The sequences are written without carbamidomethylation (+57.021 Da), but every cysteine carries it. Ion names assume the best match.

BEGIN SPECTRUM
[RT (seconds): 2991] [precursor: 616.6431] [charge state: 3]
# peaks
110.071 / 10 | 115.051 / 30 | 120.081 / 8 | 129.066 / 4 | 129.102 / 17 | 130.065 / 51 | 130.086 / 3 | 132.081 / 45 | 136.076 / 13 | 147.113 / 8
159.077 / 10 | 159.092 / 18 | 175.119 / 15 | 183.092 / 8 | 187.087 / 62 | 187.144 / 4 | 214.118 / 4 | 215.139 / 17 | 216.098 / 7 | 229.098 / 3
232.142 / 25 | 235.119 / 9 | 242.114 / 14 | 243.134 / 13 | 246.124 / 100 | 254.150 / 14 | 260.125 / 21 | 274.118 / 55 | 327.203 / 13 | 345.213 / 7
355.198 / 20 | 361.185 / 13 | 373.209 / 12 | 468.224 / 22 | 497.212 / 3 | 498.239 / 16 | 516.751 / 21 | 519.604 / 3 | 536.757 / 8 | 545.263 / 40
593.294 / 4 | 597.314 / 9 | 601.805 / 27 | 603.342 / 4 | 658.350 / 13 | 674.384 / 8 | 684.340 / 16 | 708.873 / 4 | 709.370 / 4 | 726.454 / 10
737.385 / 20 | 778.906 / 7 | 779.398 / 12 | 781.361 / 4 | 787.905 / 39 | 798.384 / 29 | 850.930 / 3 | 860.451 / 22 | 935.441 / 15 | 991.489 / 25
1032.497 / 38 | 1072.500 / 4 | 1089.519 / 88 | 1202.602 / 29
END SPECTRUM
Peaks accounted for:
* 175.119 = y1+ +R
* 232.142 = y2+ +G
* 361.185 = y3+ +E
* 498.239 = y4+ +H
* 597.314 = y5+ +V
* 684.340 = y6+ +S
* 798.384 = y7+ +N
* 935.441 = y8+ +H
* 468.224 = y8++
* 1032.497 = y9+ +P
* 516.751 = y9++
* 1089.519 = y10+ +G
* 545.263 = y10++
* 1202.602 = y11+ +I
* 601.805 = y11++
* 658.350 = y12++ +I
* 708.873 = y13++ +T
* 737.385 = y14++ +G
* 787.905 = y15++ +T
* 274.118 = b2+ +SW
* 781.361 = y7-NH3+
* 1072.500 = y10-NH3+
* 536.757 = y10-NH3++
* 593.294 = y11-NH3++
* 778.906 = y15-H2O++
* 779.398 = y15-NH3++
* 246.124 = a2+
* 159.077 = int TG
* 187.144 = int TI-CO
* 215.139 = int TI
* 235.119 = int PH
* 242.114 = int TGT-H2O
* 260.125 = int TGT
* 373.209 = int TGTI
* 110.071 = H immonium
* 159.092 = W immonium
* 709.370 = y13++ iso1
Likeliest peptide: SWTGTIIGPHNSVHEGR
Estimated confidence: very strong, 99%
Chemical formula: C80H122N26O25 | Theoretical neutral mass: 1846.9074 Da | Matched intensity: 66% | Bonds covered: 15 of 16 | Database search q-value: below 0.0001 | Order not shown by the fragments: S1-W2

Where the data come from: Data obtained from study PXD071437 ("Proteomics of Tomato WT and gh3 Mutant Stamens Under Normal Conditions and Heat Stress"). Source organism: Solanum lycopersicum. Experimental condition: strain: Micro-Tom; material: stamens from 10 mm floral buds. Digestion protease: trypsin. MS instrument: Q Exactive.